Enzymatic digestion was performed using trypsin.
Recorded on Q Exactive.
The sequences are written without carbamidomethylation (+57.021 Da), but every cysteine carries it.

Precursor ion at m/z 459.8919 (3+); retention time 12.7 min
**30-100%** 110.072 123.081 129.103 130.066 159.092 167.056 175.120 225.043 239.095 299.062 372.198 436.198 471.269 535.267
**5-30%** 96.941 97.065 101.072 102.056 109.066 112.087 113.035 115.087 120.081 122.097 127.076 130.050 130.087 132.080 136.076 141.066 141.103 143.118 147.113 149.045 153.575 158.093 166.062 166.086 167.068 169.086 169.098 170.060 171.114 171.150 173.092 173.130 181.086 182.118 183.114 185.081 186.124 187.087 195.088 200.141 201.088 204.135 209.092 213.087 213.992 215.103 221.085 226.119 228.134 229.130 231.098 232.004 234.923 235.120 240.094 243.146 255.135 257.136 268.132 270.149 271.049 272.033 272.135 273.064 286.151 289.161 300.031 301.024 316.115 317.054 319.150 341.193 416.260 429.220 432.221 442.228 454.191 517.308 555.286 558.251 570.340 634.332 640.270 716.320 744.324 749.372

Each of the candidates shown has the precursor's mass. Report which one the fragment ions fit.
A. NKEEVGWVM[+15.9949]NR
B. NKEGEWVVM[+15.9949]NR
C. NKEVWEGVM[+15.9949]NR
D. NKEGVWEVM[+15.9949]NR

B. Matches among the b and y ions: 6 for A, 9 for B, 6 for C and 6 for D.

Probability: 0.99
Peak labels: immonium E at 102.056, immonium R-NH3 at 112.087, y1-NH3 at 158.093, immonium W at 159.092, y1 at 175.120, b2-NH3 at 226.119, b2 at 243.146, y4^2 at 268.132, y2-NH3 at 272.135, y2 at 289.161, y3-CH4SO at 372.198, y3 at 436.198, y4-CH4SO at 471.269, y4 at 535.267, b5 at 558.251, y5 at 634.332, b6 at 744.324